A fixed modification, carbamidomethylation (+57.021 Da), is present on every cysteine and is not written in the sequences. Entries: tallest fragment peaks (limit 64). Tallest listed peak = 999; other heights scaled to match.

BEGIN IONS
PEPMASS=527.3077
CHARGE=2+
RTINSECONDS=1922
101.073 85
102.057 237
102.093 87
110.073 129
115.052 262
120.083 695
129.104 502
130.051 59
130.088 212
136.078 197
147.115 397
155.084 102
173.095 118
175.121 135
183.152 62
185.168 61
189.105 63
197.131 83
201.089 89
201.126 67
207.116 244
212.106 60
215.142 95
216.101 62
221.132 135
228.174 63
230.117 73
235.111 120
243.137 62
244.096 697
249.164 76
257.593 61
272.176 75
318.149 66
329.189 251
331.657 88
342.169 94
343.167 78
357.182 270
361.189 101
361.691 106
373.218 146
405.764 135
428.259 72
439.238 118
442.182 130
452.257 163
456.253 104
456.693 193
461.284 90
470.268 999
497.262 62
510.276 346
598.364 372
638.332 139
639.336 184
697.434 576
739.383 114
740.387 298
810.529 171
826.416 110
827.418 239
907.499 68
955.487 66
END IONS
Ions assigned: 147.12 (y1), 470.27 (y4), 598.36 (y5), 697.43 (y6), 405.76 (y7++), 115.05 (b2), 244.10 (b3), 357.18 (b4), 456.25 (b5), 907.50 (b9), 129.10 (y1-H2O), 130.09 (y1-NH3), 452.26 (y4-H2O), 461.28 (y8-H2O++), 216.10 (a3), 329.19 (a4), 428.26 (a5), 102.06 (imm E)
Top candidate: GGEIVKPPEK
Match probability: 99%
Runners-up: nothing close
Chemical formula: C47H80N12O15 | Theoretical neutral mass: 1052.5866 Da | Mass error: +13.5 ppm | Bond coverage: 6 of 9 | Neutral mass: 1052.601 Da | Peptide ends: one end was not made by the enzyme | Stretches of unproven order: P7-E9

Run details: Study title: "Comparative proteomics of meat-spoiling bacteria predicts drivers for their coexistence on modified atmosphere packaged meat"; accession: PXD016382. Recorded for this sample: material: bacterial cells; medium: meat simulation medium; time: exponential growth phase. Cleavage enzyme: trypsin. Spectra were recorded on Q Exactive HF-X using HCD fragmentation.